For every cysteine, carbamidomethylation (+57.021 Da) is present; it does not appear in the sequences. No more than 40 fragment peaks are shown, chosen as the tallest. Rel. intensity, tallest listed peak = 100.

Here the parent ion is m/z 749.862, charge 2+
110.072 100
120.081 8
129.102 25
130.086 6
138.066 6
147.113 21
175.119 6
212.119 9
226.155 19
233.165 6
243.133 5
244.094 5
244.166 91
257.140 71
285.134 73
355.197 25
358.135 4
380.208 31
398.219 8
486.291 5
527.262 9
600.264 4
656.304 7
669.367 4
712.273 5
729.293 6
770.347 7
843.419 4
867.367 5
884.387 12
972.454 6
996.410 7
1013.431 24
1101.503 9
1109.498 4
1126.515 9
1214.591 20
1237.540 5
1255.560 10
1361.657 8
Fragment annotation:
147.113,y1
244.166,y2
486.291,y4
843.419,y7
972.454,y8
1101.503,y9
1214.591,y10
1361.657,y11
285.134,b2
398.219,b3
527.262,b4
656.304,b5
770.347,b6
884.387,b7
1013.431,b8
1126.515,b9
1255.560,b10
129.102,y1-H2O
130.086,y1-NH3
226.155,y2-H2O
355.197,y3-H2O
380.208,b3-H2O
867.367,b7-NH3
996.410,b8-NH3
1109.498,b9-NH3
1237.540,b10-H2O
257.140,a2
243.133,internal-LE
244.094,internal-EN
358.135,internal-ENN
110.072,imm. H
120.081,imm. F
ID: HFLEENNELEPK
Confidence: very high
PTMs: none; Elemental formula: C66H99N17O23; Monoisotopic mass: 1497.7100 Da; Share of listed intensity explained: 93%; Backbone bonds with an ion: 11 of 11; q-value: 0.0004; Measured neutral mass: 1497.709 Da

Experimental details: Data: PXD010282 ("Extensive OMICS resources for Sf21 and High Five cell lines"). Species listed for the study: Spodoptera frugiperda and Trichoplusia ni. Conditions of this sample: strain: Sf21; material: cells; extract: tryptic peptides, high pH reversed-phase prefractionated; method: MaxQuant Andromeda peak list, HCD FTMS. Proteolysis: trypsin. Fragment peaks have been charge-reduced to 1+ wherever their charge could be determined.